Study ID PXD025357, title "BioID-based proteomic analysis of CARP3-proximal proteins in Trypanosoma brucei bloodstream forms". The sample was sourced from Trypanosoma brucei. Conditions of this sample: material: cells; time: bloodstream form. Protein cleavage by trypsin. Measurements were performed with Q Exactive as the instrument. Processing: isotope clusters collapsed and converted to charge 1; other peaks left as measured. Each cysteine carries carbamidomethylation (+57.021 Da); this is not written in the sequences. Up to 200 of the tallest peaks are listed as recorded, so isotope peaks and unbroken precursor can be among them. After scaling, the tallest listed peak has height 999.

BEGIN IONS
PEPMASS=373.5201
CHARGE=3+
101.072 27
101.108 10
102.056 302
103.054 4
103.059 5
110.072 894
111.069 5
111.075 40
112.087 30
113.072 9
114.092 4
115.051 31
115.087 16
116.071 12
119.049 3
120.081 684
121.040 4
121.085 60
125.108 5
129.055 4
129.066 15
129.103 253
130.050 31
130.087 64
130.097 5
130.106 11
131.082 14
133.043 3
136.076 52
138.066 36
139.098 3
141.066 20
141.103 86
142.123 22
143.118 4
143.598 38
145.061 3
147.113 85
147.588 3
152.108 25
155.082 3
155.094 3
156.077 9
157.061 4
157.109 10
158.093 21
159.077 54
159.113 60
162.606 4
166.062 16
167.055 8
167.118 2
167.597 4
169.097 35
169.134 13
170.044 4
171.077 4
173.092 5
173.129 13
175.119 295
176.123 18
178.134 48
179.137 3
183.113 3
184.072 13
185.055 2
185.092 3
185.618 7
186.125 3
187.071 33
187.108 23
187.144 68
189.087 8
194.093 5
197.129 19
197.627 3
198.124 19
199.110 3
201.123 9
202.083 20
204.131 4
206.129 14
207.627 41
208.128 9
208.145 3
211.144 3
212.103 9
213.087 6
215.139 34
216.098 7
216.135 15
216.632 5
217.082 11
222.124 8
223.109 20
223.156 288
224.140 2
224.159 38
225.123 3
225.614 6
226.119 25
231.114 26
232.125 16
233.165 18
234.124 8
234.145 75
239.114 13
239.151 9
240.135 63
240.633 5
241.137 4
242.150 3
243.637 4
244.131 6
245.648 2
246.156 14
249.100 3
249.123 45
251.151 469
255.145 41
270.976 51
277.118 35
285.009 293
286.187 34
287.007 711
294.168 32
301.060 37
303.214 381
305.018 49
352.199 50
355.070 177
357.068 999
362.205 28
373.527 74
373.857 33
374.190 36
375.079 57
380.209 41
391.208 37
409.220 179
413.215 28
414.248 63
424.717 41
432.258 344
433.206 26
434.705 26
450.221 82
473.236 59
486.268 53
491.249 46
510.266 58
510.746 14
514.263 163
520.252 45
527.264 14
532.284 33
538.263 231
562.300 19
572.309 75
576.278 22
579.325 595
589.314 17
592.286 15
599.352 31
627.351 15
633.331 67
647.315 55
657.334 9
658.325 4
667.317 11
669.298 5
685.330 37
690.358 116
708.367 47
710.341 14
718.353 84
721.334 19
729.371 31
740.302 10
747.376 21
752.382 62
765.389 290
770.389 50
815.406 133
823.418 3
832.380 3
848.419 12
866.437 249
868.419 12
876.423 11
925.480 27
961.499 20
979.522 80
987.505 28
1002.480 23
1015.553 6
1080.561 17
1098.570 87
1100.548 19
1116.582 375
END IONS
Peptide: HLFEECRK (0.80); HLFECERK (0.15)
The order of two neighbouring residues is in doubt.
Observed mass: 1117.538 Da
Peak identities (best match): 147.113 y1 +K | 303.214 y2 +R | 152.108 y2++ | 232.125 y3++ +C | 592.286 y4 +E | 721.334 y5 +E | 434.705 y6++ +F | 491.249 y7++ +L | 251.151 b2 +HL | 527.264 b4 +FE | 129.103 y1-H2O | 130.087 y1-NH3 | 286.187 y2-NH3 | 143.598 y2-NH3++ | 380.209 b3-H2O | 223.156 a2 | 101.108 immonium K | 102.056 immonium E | 110.072 immonium H | 112.087 immonium R-NH3 | 120.081 immonium F | 133.043 immonium C(cam) | 103.059 immonium E M+1 | 111.075 immonium H M+1 | 121.085 immonium F M+1 | 224.159 a2 M+1